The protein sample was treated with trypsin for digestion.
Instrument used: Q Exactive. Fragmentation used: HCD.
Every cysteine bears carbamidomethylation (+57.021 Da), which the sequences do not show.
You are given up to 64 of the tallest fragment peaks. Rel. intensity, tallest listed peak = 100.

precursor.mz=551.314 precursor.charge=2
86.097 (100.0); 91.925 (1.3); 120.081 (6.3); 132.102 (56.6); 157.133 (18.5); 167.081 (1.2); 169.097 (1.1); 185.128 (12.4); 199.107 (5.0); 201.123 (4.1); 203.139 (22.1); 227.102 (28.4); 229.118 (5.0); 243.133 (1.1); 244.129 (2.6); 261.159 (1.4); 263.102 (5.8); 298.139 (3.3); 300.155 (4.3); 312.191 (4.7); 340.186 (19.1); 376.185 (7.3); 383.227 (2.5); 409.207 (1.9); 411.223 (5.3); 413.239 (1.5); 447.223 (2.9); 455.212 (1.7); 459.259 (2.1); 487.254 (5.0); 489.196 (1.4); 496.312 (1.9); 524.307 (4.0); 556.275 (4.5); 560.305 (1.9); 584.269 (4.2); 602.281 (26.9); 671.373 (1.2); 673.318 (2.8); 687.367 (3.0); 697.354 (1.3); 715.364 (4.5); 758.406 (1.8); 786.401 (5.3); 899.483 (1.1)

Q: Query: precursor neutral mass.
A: 1100.613 Da = 2 × (m/z − 1.00728).

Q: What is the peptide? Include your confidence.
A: LAPEIFDLAL
Confidence: secure

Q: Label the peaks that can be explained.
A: immonium L/I (86.10) | immonium F (120.08) | y1 (132.10) | a2 (157.13) | internal-AP (169.10) | b2 (185.13) | internal-PE-CO (199.11) | internal-DL-CO (201.12) | y2 (203.14) | internal-PE (227.10) | internal-DL (229.12) | internal-EI (243.13) | internal-IF (261.16) | internal-FD (263.10) | internal-APE (298.14) | internal-DLA (300.16) | internal-PEI (340.19) | internal-IFD (376.19) | a4 (383.23) | b4 (411.22) | y4-H2O (413.24) | internal-FDLA (447.22) | internal-PEIF (487.25) | a5 (496.31) | b5 (524.31) | y5-H2O (560.31) | internal-PEIFD (602.28) | b6 (671.37) | internal-PEIFDL (715.36) | a7 (758.41) | b7 (786.40) | b8 (899.48)

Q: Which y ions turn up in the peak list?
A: y1 and y2.

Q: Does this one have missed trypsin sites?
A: Zero.

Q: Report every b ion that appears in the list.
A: b2, b4, b5, b6, b7 and b8.

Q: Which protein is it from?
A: Pyruvate carboxyltransferase (Cthe_3157, A3DK73, Acetivibrio thermocellus), residues 450 to 459.